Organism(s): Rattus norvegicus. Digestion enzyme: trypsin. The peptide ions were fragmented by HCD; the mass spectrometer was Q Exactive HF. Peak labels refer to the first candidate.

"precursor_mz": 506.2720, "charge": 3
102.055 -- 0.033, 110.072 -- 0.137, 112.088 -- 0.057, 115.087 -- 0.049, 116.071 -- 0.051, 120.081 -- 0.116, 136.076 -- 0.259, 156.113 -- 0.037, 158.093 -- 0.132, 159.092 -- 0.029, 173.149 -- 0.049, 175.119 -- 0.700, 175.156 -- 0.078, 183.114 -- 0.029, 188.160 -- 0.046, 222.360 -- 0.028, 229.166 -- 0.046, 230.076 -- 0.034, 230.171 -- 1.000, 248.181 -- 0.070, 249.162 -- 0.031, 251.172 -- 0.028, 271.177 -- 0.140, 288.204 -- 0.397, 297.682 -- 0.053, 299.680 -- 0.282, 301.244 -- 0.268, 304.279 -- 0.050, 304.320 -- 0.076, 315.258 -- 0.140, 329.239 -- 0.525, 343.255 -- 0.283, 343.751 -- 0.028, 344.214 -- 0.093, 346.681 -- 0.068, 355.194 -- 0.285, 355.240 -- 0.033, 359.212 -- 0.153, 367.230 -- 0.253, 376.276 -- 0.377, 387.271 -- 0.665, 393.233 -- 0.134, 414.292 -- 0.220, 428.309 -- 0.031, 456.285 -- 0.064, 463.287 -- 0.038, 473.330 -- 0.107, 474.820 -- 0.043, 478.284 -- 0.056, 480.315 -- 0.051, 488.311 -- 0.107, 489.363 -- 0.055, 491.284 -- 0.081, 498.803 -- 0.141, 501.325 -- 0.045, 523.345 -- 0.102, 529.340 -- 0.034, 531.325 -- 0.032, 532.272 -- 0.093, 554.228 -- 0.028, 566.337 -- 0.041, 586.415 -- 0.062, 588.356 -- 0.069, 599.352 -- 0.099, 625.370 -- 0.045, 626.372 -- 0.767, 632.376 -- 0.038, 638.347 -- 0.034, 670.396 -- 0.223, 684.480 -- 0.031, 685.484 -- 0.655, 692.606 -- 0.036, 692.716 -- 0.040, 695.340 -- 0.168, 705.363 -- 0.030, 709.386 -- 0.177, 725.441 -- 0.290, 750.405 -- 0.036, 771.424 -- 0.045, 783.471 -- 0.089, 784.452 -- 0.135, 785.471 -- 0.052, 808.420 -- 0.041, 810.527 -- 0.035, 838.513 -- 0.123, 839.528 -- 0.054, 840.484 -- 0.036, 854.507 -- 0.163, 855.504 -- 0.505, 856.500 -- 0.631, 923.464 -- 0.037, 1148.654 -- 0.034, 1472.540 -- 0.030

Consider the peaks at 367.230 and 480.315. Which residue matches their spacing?
Here the gap is 113.085, a match for leucine or isoleucine (L/I) with its residue mass of 113.084.

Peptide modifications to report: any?
Yes, the peptide bears a TMT 6/10/11-plex tag on the N-terminus.

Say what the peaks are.
102.055: imm(E) | 110.072: imm(H) | 112.088: imm(R-NH3) | 136.076: imm(Y) | 158.093: y1-NH3 | 175.119: y1 | 230.171: intact tag | 271.177: y2-NH3 | 288.204: y2 | 297.682: b3^2+ | 346.681: b4-NH3^2+ | 355.194: b4^2+ | 367.230: b1 | 480.315: b2 | 532.272: y4 | 695.340: y5 | 709.386: b4 | 808.420: y6 | 923.464: y7

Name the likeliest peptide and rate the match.
[+229.1629]-HINDLYEDLR (high)

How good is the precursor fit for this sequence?
The calculated m/z is 506.2701, so the error is +3.8 ppm.

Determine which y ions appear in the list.
y1, y2, y4, y5, y6 and y7.

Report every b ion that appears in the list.
b1, b2, b3 and b4.

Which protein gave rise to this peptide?
Microtubule-actin cross-linking factor 1 (Macf1, D3ZHV2), residues 98 to 107.